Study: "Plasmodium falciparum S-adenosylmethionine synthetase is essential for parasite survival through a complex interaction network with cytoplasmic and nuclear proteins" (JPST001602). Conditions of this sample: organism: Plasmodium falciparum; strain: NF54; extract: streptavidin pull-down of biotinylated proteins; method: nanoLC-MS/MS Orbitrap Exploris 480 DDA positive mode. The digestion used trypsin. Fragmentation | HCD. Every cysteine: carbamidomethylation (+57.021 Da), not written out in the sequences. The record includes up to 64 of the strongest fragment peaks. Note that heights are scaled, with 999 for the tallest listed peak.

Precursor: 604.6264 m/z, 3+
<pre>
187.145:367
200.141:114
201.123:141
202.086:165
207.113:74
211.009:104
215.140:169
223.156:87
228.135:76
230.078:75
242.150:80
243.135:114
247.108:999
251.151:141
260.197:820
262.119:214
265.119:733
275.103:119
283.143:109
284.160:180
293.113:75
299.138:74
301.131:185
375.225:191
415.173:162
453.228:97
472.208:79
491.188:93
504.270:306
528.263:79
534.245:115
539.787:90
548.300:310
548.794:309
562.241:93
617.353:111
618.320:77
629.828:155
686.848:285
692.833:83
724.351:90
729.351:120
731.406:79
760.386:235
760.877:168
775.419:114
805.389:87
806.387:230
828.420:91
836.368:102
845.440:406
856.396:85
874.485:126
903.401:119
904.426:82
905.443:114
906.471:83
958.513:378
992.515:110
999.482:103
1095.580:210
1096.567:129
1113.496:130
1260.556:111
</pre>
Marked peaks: 200.141: int(IN-CO), 215.140: int(IE-CO), 223.156: int(HI-CO), 228.135: int(IN), 243.135: int(IE), 251.151: int(HI), 260.197: y2, 262.119: int(FN), 265.119: a2, 275.103: b2-H2O, 293.113: b2, 301.131: int(YH), 375.225: y3, 415.173: int(NYH), 472.208: int(NIED), 504.270: y4, 539.787: y9-NH3²⁺, 548.300: y9²⁺, 562.241: int(FNYH), 617.353: y5, 629.828: y10²⁺, 686.848: y11²⁺, 731.406: y6, 760.386: y12²⁺, 828.420: y7-NH3, 845.440: y7, 958.513: y8, 1095.580: y9
Hits:
1. EYFNYHINNIEDIK	99%
Modified residues: none; Formula: C83H118N20O26; Precursor error: +2.6 ppm; Neutral mass: 1810.857 Da; Order not shown by the fragments: E1-Y2, I13-K14